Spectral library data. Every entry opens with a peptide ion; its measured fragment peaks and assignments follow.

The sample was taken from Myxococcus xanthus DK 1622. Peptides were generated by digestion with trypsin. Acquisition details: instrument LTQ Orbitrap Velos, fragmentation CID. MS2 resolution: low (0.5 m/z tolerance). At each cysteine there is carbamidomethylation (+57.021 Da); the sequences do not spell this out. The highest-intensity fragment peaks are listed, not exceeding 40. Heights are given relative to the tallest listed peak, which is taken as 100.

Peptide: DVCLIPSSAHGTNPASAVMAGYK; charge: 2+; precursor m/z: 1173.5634
375.1 (9) [b3]
397.2 (5)
438.4 (5) [y4]
488.4 (14) [b4]
569.3 (5) [y5]
601.5 (13) [b5]
802.0 (4)
826.4 (6) [y8]
864.9 (5)
873.7 (41) [y18^2]
902.6 (4)
915.7 (4) [a9]
930.2 (4) [y19^2]
994.6 (11) [y10]
1067.3 (4)
1080.5 (9) [b10]
1108.8 (9) [y11]
1109.8 (5) [y11 iso1]
1116.6 (5)
1128.7 (8)
1155.6 (16)
1266.6 (24) [y13]
1267.7 (7) [y13 iso1]
1352.6 (4) [b13]
1403.6 (11) [y14]
1404.8 (7) [y14 iso1]
1474.7 (12) [y15]
1475.8 (5) [y15 iso1]
1562.9 (4)
1599.8 (5)
1614.9 (4)
1727.8 (13) [y18-H2O]
1728.9 (9) [y18-H2O iso1]
1745.9 (100) [y18]
1746.8 (75) [y18 iso1]
1777.9 (11) [b18]
1779.0 (10) [b18 iso1]
1909.0 (4) [b19]
1909.7 (4)
1980.1 (7) [b20]
How sure: almost certain